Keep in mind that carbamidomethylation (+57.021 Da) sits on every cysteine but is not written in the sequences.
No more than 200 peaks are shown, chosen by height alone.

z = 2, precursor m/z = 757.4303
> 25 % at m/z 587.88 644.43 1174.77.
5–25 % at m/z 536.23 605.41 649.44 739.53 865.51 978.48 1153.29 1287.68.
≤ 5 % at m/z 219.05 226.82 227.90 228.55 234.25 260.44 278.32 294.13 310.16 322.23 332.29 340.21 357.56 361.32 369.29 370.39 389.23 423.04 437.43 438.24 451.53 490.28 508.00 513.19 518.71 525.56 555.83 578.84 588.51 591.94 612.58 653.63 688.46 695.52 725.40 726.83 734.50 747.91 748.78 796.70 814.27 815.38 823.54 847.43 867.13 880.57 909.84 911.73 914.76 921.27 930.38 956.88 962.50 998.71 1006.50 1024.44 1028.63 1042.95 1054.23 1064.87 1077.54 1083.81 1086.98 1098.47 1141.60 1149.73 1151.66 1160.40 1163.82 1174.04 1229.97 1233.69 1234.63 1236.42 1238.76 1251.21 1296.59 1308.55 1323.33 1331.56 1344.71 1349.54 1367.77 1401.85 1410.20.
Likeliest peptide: [Delta:H(2)C(2)]-ISLPVILM[Oxidation]DETLK
Estimated confidence: strong, 85%
Modifications: an acetaldehyde adduct on the N-terminus and oxidation on M8 | Calculated monoisotopic mass: 1512.8473 Da | Precursor mass error: -0.8 ppm | Matched intensity: 68% | Bond coverage: 9 of 12 | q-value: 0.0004 | Protein's organism: Homo sapiens | Observed mass: 1512.846 Da | Order taken from the database: I1-S2, L7-M8, T11-L12
Peak labels:
b3-H2O: 322.23
b3: 340.21
y3: 361.32
y4: 490.28
b5: 536.23
y10^2+: 587.88
y5: 605.41
y11^2+: 644.43
b6: 649.44
y7: 865.51
y8: 978.48
y9: 1077.54
y10: 1174.77
y11: 1287.68
b12-H2O: 1349.54
b12: 1367.77

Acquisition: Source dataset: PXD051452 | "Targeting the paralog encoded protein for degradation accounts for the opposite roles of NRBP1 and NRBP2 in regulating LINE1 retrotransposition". The sample comes from Homo sapiens. Proteolytic enzyme: trypsin. MS2 resolution: low (0.5 m/z tolerance).